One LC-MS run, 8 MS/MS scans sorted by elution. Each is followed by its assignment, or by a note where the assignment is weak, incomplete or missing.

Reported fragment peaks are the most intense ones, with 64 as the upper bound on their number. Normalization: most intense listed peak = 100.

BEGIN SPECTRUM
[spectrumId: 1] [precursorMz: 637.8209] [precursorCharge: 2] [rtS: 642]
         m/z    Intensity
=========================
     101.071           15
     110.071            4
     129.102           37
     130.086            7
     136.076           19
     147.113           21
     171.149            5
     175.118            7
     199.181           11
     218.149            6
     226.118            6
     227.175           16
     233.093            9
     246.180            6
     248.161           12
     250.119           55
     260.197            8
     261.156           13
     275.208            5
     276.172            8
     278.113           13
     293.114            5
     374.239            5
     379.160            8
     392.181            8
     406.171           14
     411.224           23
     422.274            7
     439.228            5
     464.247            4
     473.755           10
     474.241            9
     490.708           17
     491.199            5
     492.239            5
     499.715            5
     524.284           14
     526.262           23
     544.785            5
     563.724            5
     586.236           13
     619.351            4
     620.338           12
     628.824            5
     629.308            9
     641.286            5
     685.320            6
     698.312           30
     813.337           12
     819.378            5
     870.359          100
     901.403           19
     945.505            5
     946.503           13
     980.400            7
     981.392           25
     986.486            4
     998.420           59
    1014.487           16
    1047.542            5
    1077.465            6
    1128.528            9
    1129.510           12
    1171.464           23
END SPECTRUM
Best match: ADRNEVSELNK
Certainty: probable
Modified residues: none; Formula: C51H87N17O21; Organism: Cellulophaga lytica
Matched peaks: y1 147.113, y2 261.156, y3 374.239, y9^2+ 544.785, b6 685.320, b8 901.403, b9 1014.487, b10 1128.528, y1-H2O 129.102, y1-NH3 130.086, a9 986.486, precursor-NH3^2+ 629.308
Another precursor seems to contribute: NYQGDGDSTYR, 2+, precursor 638.26. Ions: y1 175.118, b2 278.113, b3 406.171, y3 439.228, y4 526.262, y5 641.286, y6 698.312, y7 813.337, y8 870.359, y9 998.420

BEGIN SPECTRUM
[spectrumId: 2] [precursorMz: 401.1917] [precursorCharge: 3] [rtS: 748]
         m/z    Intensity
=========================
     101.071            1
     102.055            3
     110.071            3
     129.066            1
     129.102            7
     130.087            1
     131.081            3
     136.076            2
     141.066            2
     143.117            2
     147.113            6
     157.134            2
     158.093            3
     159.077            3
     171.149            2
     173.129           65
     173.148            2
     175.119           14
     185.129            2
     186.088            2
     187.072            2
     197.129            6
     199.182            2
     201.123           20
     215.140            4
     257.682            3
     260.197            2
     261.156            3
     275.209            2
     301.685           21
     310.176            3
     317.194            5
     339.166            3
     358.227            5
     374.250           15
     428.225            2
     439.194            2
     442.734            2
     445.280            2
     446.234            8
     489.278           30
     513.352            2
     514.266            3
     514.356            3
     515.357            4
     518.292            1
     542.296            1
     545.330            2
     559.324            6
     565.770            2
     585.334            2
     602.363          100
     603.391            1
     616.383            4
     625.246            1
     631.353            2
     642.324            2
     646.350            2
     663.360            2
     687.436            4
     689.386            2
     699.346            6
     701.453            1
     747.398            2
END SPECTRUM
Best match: unknown

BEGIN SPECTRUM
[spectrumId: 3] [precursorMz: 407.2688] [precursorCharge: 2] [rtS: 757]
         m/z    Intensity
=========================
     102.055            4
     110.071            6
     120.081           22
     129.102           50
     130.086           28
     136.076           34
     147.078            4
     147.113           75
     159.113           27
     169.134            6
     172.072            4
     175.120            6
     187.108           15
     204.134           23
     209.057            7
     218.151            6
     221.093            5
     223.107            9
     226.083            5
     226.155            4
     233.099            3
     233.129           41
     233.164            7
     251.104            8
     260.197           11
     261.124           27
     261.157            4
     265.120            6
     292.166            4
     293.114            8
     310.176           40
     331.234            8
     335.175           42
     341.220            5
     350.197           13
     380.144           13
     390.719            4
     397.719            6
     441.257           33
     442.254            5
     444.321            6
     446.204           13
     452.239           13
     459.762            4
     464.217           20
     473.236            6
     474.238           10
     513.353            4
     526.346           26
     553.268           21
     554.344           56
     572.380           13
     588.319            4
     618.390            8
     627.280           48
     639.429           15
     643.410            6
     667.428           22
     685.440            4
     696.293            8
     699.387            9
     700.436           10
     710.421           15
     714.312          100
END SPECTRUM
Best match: KATPRLK
Certainty: unlikely
Could also be: RAVNILK, unlikely
Matched peaks (best match): y1 147.113, y2 260.197, y4 513.353, y6 685.440, b5 554.344, b6 667.428, y1-H2O 129.102, y1-NH3 130.086, a5 526.346, a6 639.429
Another precursor seems to contribute: NGAQILAK, 2+, precursor 407.74. Ions: b2 172.072, y2 218.151, y3 331.234, y4 444.321, y5 572.380, y7 700.436

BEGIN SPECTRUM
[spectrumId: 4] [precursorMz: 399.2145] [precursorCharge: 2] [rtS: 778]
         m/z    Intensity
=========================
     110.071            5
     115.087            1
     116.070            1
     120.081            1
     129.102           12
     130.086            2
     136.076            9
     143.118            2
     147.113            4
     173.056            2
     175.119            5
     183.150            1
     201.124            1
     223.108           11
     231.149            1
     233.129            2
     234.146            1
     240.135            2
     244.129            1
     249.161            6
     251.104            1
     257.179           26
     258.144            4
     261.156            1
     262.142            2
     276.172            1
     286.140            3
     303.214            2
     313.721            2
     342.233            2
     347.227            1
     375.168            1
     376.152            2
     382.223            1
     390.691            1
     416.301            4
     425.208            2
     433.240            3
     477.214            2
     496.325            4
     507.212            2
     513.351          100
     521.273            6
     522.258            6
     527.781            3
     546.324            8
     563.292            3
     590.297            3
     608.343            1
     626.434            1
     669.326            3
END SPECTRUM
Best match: VTGYTTR
Certainty: unlikely
Could also be: SYLSQAK as its M+1 isotope, unlikely
Matched peaks (best match): y1 175.119, y2 276.172, b2 201.124, b3 258.144, b5 522.258, b3-H2O 240.135, precursor-NH3^2+ 390.691, Imm-Y 136.076
Another precursor seems to contribute: DGIPLKR, 2+, precursor 399.75. Ions: b2 173.056, b3 286.140, y2 303.214, y3 416.301, y4 513.351, y5 626.434

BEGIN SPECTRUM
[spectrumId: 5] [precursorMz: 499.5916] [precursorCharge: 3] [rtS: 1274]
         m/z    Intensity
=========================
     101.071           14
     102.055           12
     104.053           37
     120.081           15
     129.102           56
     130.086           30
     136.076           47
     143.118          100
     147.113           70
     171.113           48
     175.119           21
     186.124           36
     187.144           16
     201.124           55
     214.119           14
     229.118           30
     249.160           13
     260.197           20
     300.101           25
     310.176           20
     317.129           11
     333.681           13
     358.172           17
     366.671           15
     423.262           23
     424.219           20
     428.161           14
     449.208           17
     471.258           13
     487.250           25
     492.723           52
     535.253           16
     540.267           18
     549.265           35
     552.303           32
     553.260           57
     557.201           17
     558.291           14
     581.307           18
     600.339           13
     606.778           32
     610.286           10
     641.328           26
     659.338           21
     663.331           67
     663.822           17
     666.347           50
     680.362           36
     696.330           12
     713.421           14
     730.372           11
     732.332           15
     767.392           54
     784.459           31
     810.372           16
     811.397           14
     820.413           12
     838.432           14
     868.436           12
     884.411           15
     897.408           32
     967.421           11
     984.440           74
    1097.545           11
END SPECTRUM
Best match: none found

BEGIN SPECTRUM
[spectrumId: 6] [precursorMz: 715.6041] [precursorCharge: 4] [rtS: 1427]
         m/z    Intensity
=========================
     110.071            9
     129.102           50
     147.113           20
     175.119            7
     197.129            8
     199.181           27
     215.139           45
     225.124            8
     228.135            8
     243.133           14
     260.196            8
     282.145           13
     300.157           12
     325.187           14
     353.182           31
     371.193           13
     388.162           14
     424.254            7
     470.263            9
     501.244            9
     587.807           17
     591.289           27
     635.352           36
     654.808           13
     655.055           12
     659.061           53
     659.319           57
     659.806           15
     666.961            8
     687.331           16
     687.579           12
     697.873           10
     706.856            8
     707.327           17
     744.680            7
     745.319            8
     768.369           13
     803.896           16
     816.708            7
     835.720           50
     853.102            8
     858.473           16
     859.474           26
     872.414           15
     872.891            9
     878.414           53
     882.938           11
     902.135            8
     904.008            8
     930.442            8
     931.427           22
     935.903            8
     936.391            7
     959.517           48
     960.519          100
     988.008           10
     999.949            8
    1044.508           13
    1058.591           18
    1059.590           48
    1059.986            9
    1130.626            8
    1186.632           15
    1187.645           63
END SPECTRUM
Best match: LLKGSEIMEDHANC[+71.0371]NRVQDPYSLR
Certainty: probable
Organism: Cellulophaga lytica
Matched peaks: y1 175.119, y5 635.352, y12^2+ 768.369, y13^2+ 803.896, y14^2+ 872.414, y17^2+ 1059.986, y18^3+ 744.680, y20^3+ 816.708, y21^3+ 835.720, y22^3+ 878.414, y22^4+ 659.061, y23^4+ 687.331, a2 199.181, Imm-H 110.071, y23^4+ M+1 687.579
Another precursor seems to contribute: EIGAVTNNQELIK, 2+, precursor 714.89. Ions: y1 147.113, b2 243.133, y2 260.196, b3 300.157, b4 371.193, b5 470.263, y7 858.473, y8 959.517, y9 1058.591

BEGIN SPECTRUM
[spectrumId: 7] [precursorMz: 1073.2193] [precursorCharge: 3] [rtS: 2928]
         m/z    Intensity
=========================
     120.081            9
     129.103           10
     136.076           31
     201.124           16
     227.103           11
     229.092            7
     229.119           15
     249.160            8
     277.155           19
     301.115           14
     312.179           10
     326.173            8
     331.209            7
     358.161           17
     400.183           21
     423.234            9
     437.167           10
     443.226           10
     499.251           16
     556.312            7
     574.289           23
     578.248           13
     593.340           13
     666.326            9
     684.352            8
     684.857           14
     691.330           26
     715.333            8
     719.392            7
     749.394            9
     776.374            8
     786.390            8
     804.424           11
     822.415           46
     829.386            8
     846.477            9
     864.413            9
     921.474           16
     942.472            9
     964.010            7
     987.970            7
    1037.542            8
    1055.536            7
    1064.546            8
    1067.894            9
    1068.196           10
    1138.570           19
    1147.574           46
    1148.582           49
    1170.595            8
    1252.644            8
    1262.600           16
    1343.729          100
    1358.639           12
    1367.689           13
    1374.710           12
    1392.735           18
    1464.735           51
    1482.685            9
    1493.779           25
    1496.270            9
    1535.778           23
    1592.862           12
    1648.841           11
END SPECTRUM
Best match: DIEIDELITHIKAPDFPTGGIIYGYDGVR
Certainty: probable
Modified residues: none; Formula: C147H225N35O46; Organism: Cellulophaga lytica
Matched peaks: y3 331.209, y6 666.326, y7 829.386, y8 942.472, y9 1055.536, y13 1367.689, y13^2+ 684.352, b2 229.119, b3 358.161, y9-H2O 1037.542, y12-H2O 1252.644, a2 201.124, Imm-F 120.081, Imm-Y 136.076, y13^2+ M+1 684.857
Another precursor seems to contribute: IYVSATNPFTFTEYTGYDPEVGGDGIFTR, 3+, precursor 1073.17. Ions: b2 277.155, y3 423.234, y5 593.340, y8 822.415, y9 921.474, y11 1147.574, y12 1262.600, y14 1482.685

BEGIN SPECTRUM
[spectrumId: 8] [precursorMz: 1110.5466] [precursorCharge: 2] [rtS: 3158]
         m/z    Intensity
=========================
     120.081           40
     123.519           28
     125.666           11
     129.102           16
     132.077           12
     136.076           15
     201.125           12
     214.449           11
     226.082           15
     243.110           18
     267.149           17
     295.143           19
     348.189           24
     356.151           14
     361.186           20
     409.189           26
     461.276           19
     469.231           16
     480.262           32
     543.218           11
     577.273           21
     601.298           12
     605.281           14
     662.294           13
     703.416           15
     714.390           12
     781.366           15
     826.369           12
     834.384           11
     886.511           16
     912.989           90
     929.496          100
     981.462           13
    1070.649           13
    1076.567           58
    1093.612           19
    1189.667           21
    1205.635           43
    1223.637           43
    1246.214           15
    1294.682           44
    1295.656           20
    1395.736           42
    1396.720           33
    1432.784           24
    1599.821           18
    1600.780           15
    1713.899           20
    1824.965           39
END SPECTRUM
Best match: no reliable match

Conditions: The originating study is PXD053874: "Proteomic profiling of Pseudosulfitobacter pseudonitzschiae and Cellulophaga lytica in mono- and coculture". Species listed for the study: Cellulophaga lytica and Pseudosulfitobacter pseudonitzschiae. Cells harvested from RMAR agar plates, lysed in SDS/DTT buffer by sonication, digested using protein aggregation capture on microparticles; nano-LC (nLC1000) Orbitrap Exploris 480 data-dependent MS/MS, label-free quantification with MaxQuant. Conditions of this sample: material: cells from agar colonies; medium: RMAR agar (1.2% agar). The protease used was trypsin. Fragment spectra were generated by HCD and measured on Orbitrap Exploris 480.